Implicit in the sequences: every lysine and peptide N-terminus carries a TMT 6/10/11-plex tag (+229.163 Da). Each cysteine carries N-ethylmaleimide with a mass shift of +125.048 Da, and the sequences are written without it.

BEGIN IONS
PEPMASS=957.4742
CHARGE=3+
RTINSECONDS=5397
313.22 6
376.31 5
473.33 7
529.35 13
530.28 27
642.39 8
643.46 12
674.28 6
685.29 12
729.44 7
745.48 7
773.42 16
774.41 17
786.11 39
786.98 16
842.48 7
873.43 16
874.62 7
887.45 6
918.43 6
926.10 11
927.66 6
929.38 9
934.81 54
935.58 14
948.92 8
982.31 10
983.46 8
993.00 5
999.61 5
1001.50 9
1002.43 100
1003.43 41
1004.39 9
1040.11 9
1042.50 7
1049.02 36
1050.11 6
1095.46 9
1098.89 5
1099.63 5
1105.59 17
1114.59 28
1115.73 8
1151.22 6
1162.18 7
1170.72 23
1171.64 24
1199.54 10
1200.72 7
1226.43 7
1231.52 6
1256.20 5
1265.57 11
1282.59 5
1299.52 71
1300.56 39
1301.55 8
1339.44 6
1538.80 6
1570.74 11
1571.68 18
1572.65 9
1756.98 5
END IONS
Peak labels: 376.31 y1 +K, 473.33 y2 +N(-17.03), 530.28 y3 +G, 643.46 y4 +L, 774.41 y5 +M, 887.45 y6 +I, 1571.68 y12, 786.11 y12^2, 999.61 y16^2, 1098.89 y18^2 +AQ, 674.28 b4, 745.48 b5 +A, 873.43 b6 +Q, 1099.63 b8 +EP, 1170.72 b9 +A, 1299.52 b10 +E, 1049.02 b17^2, 1114.59 b18^2 +M, 1199.54 b20^2 +LG, 1282.59 b10-NH3, 1040.11 b17-H2O^2, 1105.59 b18-H2O^2, 1162.18 b19-H2O^2, 926.10 b15-H2O^2 or y15-H2O^2, 934.81 b15^2 or y15^2, 1002.43 y7 or b7, 874.62 b6 13C, 1300.56 b10 13C, 1572.65 y12 13C
Leading candidate: IESDAQEPAEPEDDLDIMLGN(-17.03)K
Probability correct: 75%
Observed mass: 2869.401 Da

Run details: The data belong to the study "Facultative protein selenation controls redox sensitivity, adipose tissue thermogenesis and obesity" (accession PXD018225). The sample under study is from Mus musculus. The proteins were cleaved with trypsin. Spectra from LTQ Orbitrap Velos, fragmentation method CID. Low-resolution MS/MS; allow 0.5 m/z on fragment masses.